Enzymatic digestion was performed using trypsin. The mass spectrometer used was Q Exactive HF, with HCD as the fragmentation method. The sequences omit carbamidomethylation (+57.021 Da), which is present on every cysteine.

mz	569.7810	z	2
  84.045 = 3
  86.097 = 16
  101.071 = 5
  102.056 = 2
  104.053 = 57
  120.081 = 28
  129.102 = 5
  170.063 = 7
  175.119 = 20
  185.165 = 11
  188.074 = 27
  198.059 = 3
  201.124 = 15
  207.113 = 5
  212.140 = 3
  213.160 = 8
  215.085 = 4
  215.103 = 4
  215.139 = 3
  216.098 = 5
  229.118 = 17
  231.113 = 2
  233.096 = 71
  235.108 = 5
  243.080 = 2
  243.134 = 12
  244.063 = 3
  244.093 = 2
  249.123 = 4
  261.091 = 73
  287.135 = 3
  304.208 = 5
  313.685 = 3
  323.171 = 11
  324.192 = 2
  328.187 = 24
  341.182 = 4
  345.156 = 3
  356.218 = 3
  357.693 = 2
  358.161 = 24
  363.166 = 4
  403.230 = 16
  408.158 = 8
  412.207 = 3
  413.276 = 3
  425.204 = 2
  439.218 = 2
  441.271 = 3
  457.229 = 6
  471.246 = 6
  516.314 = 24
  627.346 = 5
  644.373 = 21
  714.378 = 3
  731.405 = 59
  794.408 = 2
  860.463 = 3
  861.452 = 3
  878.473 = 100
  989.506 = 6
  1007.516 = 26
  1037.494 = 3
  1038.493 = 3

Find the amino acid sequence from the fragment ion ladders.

The 2+ precursor at m/z 569.7810 corresponds to a neutral mass of 1137.547 Da.

y-ion series, C-terminus onward, starting at 19.018 (water plus a proton):
y1 175.119: +156.101 = R
y3 403.230: +228.111 = maybe D + L/I, or E + V, or M + P; order not shown
y4 516.314: +113.084 = L/I
y5 644.373: +128.059 = Q
y6 731.405: +87.032 = S
y7 878.473: +147.068 = F
y8 1007.516: +129.043 = E
Spacing between the final y ion and MH+: 131.04 = M

Series: b; read from: N-terminus; start: a proton (1.007):
b2 261.091: +260.084 = maybe E + M; order not shown
b3 408.158: +147.067 = F

Reading, N- to C-terminus: MEFSQL<228.111>R (unresolved stretches are given as masses). Each L may be isoleucine.

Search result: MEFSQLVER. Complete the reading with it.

228.111 = VE (calculated 228.111)
Calculated mass 1137.549 Da; observed 1137.547 Da.

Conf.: 0.99
Ions assigned: 84.045 immonium E-H2O, 86.097 immonium L/I, 101.071 immonium Q, 102.056 immonium E, 104.053 immonium M, 120.081 immonium F, 175.119 y1, 185.165 int. LV-CO, 201.124 int. VE-CO, 207.113 int. FS-CO, 213.160 int. LV, 216.098 int. SQ, 229.118 int. VE, 233.096 a2, 235.108 int. FS, 243.080 b2-H2O, 261.091 b2, 287.135 y2-NH3, 313.685 y5-H2O^2, 345.156 int. FSQ-H2O, 357.693 y6-NH3^2, 363.166 int. FSQ, 403.230 y3, 408.158 b3, 516.314 y4, 627.346 y5-NH3, 644.373 y5, 714.378 y6-NH3, 731.405 y6, 860.463 y7-H2O, 861.452 y7-NH3, 878.473 y7, 989.506 y8-H2O, 1007.516 y8